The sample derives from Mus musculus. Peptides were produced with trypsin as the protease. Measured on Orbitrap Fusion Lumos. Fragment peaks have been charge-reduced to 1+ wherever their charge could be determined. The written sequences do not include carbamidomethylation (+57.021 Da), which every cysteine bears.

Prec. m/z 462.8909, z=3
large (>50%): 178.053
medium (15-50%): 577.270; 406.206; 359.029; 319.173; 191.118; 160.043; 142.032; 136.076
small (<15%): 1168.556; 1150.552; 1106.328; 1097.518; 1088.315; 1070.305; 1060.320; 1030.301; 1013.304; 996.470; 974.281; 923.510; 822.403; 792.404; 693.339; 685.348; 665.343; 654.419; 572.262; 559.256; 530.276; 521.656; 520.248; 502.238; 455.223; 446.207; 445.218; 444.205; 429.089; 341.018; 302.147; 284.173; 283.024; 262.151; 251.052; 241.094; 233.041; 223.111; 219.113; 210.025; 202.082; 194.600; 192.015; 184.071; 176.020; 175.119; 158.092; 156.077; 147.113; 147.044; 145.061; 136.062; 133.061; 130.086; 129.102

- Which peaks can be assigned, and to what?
  147.11 = y1; 284.17 = y2; 444.21 = y3; 572.26 = y4; 685.35 = y5; 822.40 = y6; 455.22 = y7²⁺; 996.47 = y8; 1097.52 = y9; 1168.56 = y10; 219.11 = b2; 129.10 = y1-H2O; 130.09 = y1-NH3; 1150.55 = y10-H2O; 191.12 = a2

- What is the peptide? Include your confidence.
  AFATSSHLQCHK (confident)

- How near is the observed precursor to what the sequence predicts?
  That is an error of -0.1 ppm, since the calculated m/z is 462.8909.

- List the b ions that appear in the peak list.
  b2.

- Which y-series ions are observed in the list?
  y1, y2, y3, y4, y5, y6, y7, y8, y9 and y10.

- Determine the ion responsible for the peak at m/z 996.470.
  m/z 996.470 corresponds to y8, i.e. the last 8 residues (SSHLQCHK), charge 1+.